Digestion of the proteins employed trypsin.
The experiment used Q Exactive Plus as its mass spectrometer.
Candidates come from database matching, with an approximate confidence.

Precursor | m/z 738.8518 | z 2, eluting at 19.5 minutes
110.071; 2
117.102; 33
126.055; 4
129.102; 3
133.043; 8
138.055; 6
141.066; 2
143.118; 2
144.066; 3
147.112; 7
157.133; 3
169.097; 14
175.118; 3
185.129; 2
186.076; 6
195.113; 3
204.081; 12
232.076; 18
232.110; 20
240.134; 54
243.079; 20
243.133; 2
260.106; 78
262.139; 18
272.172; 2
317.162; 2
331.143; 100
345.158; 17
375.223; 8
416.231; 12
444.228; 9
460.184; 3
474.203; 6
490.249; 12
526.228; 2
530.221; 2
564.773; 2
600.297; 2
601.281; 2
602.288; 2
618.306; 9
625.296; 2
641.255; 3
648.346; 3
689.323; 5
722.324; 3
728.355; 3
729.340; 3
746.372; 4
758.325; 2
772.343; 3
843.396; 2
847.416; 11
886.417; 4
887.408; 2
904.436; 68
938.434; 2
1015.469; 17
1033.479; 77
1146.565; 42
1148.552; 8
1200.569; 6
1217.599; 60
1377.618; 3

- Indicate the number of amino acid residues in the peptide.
  13 residues in total.

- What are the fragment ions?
    147.112 y1 +K
  262.139 y2 +D
  375.223 y3 +I
  490.249 y4 +D
  618.306 y5 +Q
  746.372 y6 +Q
  847.416 y7 +T
  904.436 y8 +G
  1033.479 y9 +E
  1146.565 y10 +I
  1217.599 y11 +A
  1377.618 y12 +C[+57.0215]
  689.323 y12++
  260.106 b2 +VC[+57.0215]
  331.143 b3 +A
  444.228 b4 +I
  129.102 y1-H2O
  600.297 y5-H2O
  601.281 y5-NH3
  728.355 y6-H2O
  729.340 y6-NH3
  886.417 y8-H2O
  887.408 y8-NH3
  1015.469 y9-H2O
  564.773 y10-H2O++
  1200.569 y11-NH3
  232.110 a2
  416.231 a4
  157.133 internal AI-CO
  185.129 internal AI
  204.081 internal C[+57.0215]A-CO
  232.076 internal C[+57.0215]A
  243.133 internal IE
  345.158 internal C[+57.0215]AI
  474.203 internal C[+57.0215]AIE
  133.043 imm. C(cam)

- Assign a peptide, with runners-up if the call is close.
  VC[+57.0215]AIEGTQQDIDK [99%]

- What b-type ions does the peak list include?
  b2, b3 and b4.

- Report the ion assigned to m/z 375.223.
  mz=375.223; ion=y3; description=the last 3 residues (IDK), charge 1+

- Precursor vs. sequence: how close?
  Compared with the calculated m/z (738.8536), the error amounts to -2.4 ppm.